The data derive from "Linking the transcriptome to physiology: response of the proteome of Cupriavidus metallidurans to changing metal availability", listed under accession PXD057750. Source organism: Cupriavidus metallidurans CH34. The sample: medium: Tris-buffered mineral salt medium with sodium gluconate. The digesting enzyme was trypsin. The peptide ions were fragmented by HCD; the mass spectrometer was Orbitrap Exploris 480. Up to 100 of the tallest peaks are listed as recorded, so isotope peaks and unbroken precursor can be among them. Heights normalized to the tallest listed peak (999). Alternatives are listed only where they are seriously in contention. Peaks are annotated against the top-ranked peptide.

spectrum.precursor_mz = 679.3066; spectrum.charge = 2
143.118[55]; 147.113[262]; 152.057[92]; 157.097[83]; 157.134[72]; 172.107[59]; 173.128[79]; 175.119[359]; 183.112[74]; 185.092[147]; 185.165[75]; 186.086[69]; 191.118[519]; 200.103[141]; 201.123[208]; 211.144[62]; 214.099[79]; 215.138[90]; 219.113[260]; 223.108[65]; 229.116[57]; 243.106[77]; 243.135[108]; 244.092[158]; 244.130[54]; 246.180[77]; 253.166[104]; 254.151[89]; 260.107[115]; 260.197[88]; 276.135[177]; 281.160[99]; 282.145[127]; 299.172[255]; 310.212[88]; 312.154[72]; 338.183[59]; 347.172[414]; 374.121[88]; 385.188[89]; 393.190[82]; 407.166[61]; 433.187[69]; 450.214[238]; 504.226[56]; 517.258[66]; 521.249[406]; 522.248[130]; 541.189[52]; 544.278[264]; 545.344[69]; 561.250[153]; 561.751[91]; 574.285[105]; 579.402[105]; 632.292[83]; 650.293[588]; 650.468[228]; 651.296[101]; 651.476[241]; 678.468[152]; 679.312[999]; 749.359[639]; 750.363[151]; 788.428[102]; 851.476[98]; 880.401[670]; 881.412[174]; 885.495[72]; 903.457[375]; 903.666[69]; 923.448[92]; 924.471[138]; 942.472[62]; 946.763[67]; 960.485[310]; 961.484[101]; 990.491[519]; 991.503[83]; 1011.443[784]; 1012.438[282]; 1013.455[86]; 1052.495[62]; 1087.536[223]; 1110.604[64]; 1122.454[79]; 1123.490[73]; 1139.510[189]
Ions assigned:
175.119: y1 +R
393.190: y3 +SM
450.214: y4 +G
521.249: y5 +A
650.293: y6 +E
749.359: y7 +V
880.401: y8 +M
1011.443: y9 +M
1139.510: y10 +Q
219.113: b2 +AF
347.172: b3 +Q
433.187: y4-NH3
504.226: y5-NH3
561.250: y10-H2O^2
191.118: a2
201.123: int. VE-CO
229.116: int. VE
260.107: int. QM
276.135: int. FQ
522.248: y5 13C
561.751: y10-H2O^2 13C
651.296: y6 13C
750.363: y7 13C
881.412: y8 13C
1012.438: y9 13C
Best candidate: AFQMMVEAGSMR
ID confidence: near certain, 99%
Lower-ranked matches: none
Mods: none | Error: -0.1 ppm | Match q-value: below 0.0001 | Protein match: Octaprenyl diphosphate synthase (ispB, Q1LIP7) | Position in protein: 122-133 | Taxon: Cupriavidus metallidurans | Neutral mass: 1356.599 Da | Order not fixed by the main ion series: A1-F2, S10-M11